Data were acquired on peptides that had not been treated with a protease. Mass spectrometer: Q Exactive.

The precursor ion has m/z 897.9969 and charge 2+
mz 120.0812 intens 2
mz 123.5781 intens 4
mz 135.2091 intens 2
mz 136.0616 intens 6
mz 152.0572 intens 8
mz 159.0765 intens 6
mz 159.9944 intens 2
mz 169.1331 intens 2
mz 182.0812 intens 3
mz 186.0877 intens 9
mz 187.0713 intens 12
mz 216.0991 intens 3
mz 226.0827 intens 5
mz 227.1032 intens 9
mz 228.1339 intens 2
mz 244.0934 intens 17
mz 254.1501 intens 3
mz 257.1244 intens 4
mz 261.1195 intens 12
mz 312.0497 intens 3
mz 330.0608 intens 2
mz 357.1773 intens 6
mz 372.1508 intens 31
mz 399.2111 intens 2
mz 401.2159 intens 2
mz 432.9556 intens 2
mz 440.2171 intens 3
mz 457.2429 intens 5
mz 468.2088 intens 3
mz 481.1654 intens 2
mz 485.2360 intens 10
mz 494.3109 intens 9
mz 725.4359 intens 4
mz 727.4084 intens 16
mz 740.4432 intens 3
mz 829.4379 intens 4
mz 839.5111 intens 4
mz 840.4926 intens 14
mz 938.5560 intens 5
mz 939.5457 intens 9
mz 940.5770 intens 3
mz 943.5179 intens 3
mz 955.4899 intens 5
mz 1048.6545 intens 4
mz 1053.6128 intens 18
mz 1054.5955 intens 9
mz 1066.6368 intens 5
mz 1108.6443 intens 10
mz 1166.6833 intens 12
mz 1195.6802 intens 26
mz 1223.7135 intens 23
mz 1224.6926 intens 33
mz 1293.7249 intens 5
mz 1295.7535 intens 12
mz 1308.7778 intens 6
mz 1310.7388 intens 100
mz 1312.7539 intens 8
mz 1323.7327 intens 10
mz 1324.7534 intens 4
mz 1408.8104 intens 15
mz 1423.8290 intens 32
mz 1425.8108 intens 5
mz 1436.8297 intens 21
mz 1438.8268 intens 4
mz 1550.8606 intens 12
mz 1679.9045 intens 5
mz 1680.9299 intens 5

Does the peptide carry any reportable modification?
The answer is no.

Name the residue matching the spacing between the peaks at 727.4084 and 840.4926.
The step is 113.0842; leucine or isoleucine (L/I) has residue mass 113.0841 and matches it.

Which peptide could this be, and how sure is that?
- DAGQISGLNVLRVINEP 0.99

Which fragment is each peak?
1310.7388 y12
1423.8290 y13
372.1508 b4
1223.7135 y11
1436.8297 b14
1053.6128 y9
244.0934 b3
727.4084 y6
840.4926 y7
187.0713 b2
1166.6833 y10
1550.8606 b15
1323.7327 b13
485.2360 b5
227.1032 y2-H2O
186.0877 internal GQ
939.5457 y8
159.0765 a2
357.1773 internal INE
1293.7249 y12-NH3
1679.9045 b16
955.4899 b10
457.2429 a5
226.0827 b3-H2O
257.1244 internal AGQ
468.2088 b5-NH3
216.0991 a3
228.1339 internal LN